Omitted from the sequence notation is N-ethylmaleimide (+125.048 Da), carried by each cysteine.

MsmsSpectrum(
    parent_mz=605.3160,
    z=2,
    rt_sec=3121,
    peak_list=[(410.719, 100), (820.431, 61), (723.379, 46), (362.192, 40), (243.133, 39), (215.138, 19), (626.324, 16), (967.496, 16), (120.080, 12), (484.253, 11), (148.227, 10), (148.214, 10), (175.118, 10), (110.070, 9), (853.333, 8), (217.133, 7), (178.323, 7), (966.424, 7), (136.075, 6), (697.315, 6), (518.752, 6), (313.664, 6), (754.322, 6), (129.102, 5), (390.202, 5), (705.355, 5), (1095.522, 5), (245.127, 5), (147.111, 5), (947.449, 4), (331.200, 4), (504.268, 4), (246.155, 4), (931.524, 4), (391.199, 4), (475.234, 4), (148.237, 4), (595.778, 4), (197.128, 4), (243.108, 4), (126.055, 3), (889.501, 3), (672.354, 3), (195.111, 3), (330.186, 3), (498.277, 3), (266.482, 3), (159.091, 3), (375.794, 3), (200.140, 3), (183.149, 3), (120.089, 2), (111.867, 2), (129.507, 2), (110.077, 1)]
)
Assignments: [(175.118, "y1"), (246.155, "y2"), (626.324, "y6"), (313.664, "y6++"), (723.379, "y7"), (362.192, "y7++"), (820.431, "y8"), (410.719, "y8++"), (967.496, "y9"), (484.253, "y9++"), (243.133, "b2"), (390.202, "b3"), (215.138, "a2"), (195.111, "internal PP"), (217.133, "internal FP-CO"), (245.127, "internal FP"), (120.080, "imm F")]
Candidates:
  IEFPPPGPEAR (99%)
PTMs: none; Chemical formula: C56H84N14O16; Calculated monoisotopic mass: 1208.6190 Da; Mass error: -1.3 ppm; Bonds covered: 6 of 10; Measured neutral mass: 1208.617 Da

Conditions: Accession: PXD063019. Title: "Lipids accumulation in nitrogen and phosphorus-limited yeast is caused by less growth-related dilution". Organisms in this study: Yarrowia lipolytica and Rhodotorula toruloides. The sample: strain: IFO0880; material: cells; method: label-free data-dependent acquisition, Orbitrap Fusion Lumos. Digested with trypsin. Fragmented by HCD.